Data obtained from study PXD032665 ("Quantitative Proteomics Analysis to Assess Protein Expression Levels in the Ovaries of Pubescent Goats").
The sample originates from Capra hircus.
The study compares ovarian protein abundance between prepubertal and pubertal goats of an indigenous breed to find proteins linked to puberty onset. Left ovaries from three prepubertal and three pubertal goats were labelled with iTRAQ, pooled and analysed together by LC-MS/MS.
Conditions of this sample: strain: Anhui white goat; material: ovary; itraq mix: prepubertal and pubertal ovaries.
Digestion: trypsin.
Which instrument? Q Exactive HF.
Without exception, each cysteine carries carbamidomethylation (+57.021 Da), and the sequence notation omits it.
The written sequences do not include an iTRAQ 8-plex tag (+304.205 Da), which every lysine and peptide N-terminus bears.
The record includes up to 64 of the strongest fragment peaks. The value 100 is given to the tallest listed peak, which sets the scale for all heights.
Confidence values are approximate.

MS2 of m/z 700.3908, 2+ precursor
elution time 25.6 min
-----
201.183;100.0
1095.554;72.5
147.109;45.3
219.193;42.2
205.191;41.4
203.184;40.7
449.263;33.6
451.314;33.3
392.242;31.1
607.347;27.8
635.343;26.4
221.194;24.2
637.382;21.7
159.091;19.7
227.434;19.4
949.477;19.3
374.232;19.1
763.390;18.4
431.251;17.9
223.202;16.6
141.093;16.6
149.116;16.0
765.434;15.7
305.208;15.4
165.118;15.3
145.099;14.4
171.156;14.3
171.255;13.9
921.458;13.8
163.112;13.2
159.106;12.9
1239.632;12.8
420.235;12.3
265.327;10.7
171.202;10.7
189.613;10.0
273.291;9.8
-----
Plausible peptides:
1. SGWQGEK (confidence 95%)
Calculated monoisotopic mass: 1398.7717 Da
Mass error: -3.3 ppm
Share of listed intensity explained: 27%
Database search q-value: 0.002
Order not shown by the fragments: G5-E6
Fragment annotation:
ion	m/z
imm. W	159.091
b1	392.242
b2-H2O	431.251
b2	449.263
y1	451.314
a3	607.347
b3	635.343
y3	637.382
b4	763.390
y4	765.434